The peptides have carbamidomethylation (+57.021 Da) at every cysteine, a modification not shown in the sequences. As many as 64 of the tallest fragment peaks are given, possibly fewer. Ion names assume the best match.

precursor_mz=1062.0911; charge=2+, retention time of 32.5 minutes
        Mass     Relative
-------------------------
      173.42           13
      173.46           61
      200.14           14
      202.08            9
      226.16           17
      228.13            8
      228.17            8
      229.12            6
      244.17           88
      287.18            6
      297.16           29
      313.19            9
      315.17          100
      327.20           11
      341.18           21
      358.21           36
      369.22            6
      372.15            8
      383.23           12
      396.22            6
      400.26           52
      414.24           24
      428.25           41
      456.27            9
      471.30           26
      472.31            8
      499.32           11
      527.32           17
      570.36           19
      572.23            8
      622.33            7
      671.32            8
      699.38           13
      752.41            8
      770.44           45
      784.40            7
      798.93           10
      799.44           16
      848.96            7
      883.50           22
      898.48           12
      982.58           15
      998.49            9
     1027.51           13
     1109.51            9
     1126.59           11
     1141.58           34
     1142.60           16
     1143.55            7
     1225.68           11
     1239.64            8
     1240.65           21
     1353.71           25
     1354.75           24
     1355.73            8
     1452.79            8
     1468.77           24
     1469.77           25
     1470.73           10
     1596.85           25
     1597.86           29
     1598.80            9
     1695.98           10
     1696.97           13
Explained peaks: 315.17 b_3, 244.17 y_2, 400.26 a_4, 770.44 b_7, 428.25 b_4, 358.21 y_3, 1141.58 y_10, 297.16 b_3-H2O, 1597.86 y_14 isotope, 471.30 y_4, 1469.77 y_13 isotope, 1596.85 y_14, 414.24 int. SNIV, 1468.77 y_13, 883.50 b_16²⁺, 1240.65 y_11, 341.18 y_3-NH3, 570.36 y_5, 527.32 b_5, 226.16 y_2-H2O, 799.44 y_14²⁺ isotope, 982.58 b_9, 898.48 y_8, 327.20 int. NIV, 1225.68 b_11, 798.93 y_14²⁺, 202.08 int. SN, 372.15 int. NEQ, 287.18 a_3
Candidates, best first:
1. ISNIVKDLVNEQAEVLNPK [0.99]
Molecular formula: C93H159N25O31
Precursor mass error: +2.0 ppm
Explained intensity: 66%
Cleavages seen: 12 of 18
Source protein: Probable cytosol aminopeptidase (pepA, Q8RHT8)
Residues: 160-178
Residues whose order the peaks leave open: I1-N3, N10-E11, Q12-E14, P18-K19

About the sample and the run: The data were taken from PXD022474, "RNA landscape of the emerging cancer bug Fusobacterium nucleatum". The material is from Fusobacterium nucleatum subsp. nucleatum ATCC 23726. Sample conditions: strain: ATCC 23726. Protease: trypsin. Instrument and fragmentation method: Orbitrap Fusion, HCD.